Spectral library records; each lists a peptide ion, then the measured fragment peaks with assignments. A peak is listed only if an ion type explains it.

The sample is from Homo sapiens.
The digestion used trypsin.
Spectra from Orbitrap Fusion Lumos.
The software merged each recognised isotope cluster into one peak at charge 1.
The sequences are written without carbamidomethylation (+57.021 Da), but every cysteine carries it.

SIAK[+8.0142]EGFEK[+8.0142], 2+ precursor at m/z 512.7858
137.116 117 y1-H2O
155.127 90 y1
173.128 544 a2
201.123 181 b2
244.166 38 a3
504.266 62 precursor-NH3(2+)
599.291 32 y5-H2O
617.301 180 y5
753.411 169 y6
806.437 45 y7-H2O
824.448 999 y7
Conf.: 0.99